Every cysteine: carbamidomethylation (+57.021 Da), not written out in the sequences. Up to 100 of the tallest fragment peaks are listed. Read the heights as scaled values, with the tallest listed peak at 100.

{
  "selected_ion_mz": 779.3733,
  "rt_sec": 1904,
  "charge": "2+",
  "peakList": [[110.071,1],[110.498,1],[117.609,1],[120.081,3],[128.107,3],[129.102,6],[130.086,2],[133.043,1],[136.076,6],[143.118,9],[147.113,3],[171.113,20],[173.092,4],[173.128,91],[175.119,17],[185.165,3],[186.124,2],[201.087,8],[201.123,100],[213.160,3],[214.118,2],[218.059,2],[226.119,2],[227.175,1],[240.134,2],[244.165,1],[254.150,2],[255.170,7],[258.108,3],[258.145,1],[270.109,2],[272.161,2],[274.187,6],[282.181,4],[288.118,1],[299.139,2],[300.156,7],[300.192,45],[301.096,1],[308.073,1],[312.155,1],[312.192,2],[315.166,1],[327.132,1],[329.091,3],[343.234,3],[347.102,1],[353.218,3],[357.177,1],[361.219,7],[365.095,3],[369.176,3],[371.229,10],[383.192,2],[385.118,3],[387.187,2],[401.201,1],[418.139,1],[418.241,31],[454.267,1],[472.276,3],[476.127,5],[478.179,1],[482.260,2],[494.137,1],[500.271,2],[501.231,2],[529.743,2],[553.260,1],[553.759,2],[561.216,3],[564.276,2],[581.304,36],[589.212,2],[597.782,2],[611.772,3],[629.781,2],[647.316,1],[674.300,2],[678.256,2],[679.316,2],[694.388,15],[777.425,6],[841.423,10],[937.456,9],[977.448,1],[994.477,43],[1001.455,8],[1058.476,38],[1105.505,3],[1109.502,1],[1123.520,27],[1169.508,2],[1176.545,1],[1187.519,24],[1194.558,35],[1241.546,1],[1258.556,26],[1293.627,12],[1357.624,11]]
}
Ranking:
  SIVAEGCM(ox)IYGSVR, probability 99%
Mods: oxidation on M8
Calculated mass: 1556.7327 Da
Precursor error: -0.4 ppm
Protein match: Glucose-1-phosphate adenylyltransferase (glgC, A3DK82)
Protein positions: 296-309
Protein's organism: Acetivibrio thermocellus
Neutral mass: 1556.732 Da
Marked peaks: {"y1 +R": 175.119, "y2 +V": 274.187, "y3 +S": 361.219, "y4 +G": 418.241, "y5 +Y": 581.304, "y6 +I": 694.388, "y7 +M(ox)": 841.423, "y8 +C": 1001.455, "y8++": 501.231, "y9 +G": 1058.476, "y9++": 529.743, "y10 +E": 1187.519, "y11 +A": 1258.556, "y11++": 629.781, "y12 +V": 1357.624, "y12++": 679.316, "b2 +SI": 201.123, "b3 +V": 300.192, "b4 +A": 371.229, "b5 +E": 500.271, "b9": 977.448, "y5-NH3": 564.276, "y7-CH4SO": 777.425, "y8-CH4SO": 937.456, "y9-CH4SO": 994.477, "y10-CH4SO": 1123.520, "y10-H2O": 1169.508, "y11-CH4SO": 1194.558, "y11-CH4SO++": 597.782, "y12-CH4SO": 1293.627, "y12-CH4SO++": 647.316, "b3-H2O": 282.181, "b4-H2O": 353.218, "b5-H2O": 482.260, "a2": 173.128, "a4": 343.234, "a5": 472.276, "VA-CO internal": 143.118, "VA internal": 171.113, "AE-CO internal": 173.092, "IV-CO internal": 185.165, "AE internal": 201.087, "IV internal": 213.160, "GC internal": 218.059, "AEG internal": 258.108, "VAE internal": 300.156, "CM(ox) internal": 308.073, "EGC-H2O internal": 329.091, "EGC internal": 347.102, "VAEG internal": 357.177, "GCM(ox) internal": 365.095, "AEGC internal": 418.139, "GCM(ox)I internal": 478.179, "EGCM(ox) internal": 494.137, "imm. C(cam)": 133.043, "imm. Y": 136.076}

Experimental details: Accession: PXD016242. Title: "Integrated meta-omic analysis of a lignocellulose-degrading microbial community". Conditions of this sample: organism: SEM1b microbial consortium (Ruminiclostridium thermocellum, Coprothermobacter proteolyticus, Methanothermobacter thermautotrophicus and others); material: cells from culture; medium: spruce cellulose medium; time: 23 h. Proteins were digested with trypsin. Spectra from Q Exactive, fragmentation method HCD.